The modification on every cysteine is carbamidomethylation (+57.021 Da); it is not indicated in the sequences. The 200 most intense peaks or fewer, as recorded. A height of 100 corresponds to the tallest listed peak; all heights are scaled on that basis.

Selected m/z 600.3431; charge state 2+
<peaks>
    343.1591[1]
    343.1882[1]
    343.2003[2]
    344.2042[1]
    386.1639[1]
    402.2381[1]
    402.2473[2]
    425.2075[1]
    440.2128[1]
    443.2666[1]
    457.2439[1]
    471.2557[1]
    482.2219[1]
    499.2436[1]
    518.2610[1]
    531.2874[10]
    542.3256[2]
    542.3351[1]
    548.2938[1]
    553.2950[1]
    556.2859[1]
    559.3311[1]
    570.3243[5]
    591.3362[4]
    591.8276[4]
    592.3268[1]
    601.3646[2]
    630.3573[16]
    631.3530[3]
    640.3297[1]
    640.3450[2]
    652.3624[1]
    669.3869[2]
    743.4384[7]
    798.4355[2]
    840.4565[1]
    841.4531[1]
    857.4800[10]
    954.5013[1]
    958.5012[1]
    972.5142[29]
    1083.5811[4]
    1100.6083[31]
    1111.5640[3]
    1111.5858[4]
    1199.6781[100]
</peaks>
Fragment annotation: 402.2473 is y3, 531.2874 is y4, 630.3573 is y5, 743.4384 is y6, 857.4800 is y7, 972.5142 is y8, 1100.6083 is y9, 343.2003 is b3, 457.2439 is b4, 570.3243 is b5, 669.3869 is b6, 798.4355 is b7, 840.4565 is y7-NH3, 954.5013 is y8-H2O, 1083.5811 is y9-NH3, 440.2128 is b4-NH3, 553.2950 is b5-NH3, 652.3624 is b6-NH3, 542.3256 is a5, 591.3362 is precursor-H2O++, 591.8276 is precursor-NH3++, 1199.6781 is precursor, 343.1591 is internal-DNL, 471.2557 is internal-KDNL, 344.2042 is b3 isotope, 592.3268 is precursor-NH3++ isotope, 841.4531 is y7-NH3 isotope
Peptide matches:
1) VKDNLVELNR (prob. 99%)
PTMs: none; Elemental formula: C51H90N16O17; Error: +3.9 ppm; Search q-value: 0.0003; Residues whose order the peaks leave open: L8-R10

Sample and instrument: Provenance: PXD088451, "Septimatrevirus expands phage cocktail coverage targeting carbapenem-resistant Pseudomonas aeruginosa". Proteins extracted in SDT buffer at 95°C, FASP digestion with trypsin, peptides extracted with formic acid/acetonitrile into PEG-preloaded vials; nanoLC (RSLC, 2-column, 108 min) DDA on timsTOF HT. The sample was digested using trypsin. Measurements were performed with timsTOF HT as the instrument.